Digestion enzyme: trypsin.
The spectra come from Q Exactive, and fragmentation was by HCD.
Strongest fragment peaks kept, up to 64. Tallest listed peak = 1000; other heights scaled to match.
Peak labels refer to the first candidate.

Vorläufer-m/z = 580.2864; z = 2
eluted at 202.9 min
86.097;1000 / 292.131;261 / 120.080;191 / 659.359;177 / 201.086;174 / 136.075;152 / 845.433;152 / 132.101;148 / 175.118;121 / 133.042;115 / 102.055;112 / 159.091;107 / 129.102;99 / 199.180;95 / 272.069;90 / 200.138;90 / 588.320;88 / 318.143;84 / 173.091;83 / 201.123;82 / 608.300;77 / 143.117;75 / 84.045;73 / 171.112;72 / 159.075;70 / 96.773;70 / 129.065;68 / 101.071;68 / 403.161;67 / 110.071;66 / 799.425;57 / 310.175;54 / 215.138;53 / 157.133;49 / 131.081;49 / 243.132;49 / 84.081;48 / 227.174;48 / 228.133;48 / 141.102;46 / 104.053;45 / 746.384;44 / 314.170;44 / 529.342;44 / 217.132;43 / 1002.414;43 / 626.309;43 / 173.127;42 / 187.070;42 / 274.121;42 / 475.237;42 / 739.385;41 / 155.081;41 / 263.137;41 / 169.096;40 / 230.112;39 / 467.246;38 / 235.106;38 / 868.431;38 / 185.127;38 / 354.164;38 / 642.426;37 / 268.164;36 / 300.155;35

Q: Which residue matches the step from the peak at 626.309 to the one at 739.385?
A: Gap: 113.076 | Match: leucine or isoleucine (L/I) | Residue mass: 113.084

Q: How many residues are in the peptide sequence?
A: 11 residues long.

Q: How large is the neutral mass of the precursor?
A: The calculation (m/z − 1.00728) × 2 returns 1158.558 Da.

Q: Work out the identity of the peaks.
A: y1 +L 132.101, y2 +C[+57.0215] 292.131, y7 845.433, b2 +AG 129.065, b7 626.309, b8 +L 739.385, b9 +E 868.431, y2-H2O 274.121, y3-H2O 403.161, b7-H2O 608.300, a2 101.071, a3 230.112, imm E-H2O 84.045, imm L/I 86.097, imm E 102.055, imm C(cam) 133.042

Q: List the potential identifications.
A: AGEGPTLLEC[+57.0215]L (prob. 0.99)

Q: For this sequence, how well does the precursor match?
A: Referenced to the computed m/z of 580.2868, the error is -0.7 ppm.

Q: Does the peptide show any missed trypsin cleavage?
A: Count: 0.